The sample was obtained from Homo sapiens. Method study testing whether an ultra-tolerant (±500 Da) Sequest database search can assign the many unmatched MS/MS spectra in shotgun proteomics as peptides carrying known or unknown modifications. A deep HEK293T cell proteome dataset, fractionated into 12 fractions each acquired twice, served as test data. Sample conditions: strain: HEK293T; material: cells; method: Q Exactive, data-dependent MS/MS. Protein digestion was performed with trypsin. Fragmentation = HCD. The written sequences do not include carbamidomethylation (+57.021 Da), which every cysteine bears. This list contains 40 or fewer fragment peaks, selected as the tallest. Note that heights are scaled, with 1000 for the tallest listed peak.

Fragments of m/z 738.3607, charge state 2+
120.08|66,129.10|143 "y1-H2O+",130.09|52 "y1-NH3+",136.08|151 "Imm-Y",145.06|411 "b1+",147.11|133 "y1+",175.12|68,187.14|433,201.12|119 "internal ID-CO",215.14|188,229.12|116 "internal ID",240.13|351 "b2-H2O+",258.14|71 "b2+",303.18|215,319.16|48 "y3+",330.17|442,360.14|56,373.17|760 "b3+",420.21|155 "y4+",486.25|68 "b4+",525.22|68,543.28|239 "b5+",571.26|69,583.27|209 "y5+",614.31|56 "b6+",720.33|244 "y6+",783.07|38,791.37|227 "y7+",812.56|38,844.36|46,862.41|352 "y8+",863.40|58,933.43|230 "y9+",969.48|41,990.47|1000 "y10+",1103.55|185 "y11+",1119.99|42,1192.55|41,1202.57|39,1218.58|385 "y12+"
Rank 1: [Carbamyl]-TIDLGAAAHYTGDK - 0.99
Elemental formula: C63H98N18O23
Calculated mass: 1474.7052 Da
Bond coverage: 12 of 13
Measured neutral mass: 1474.707 Da
Stretches of unproven order: G12-D13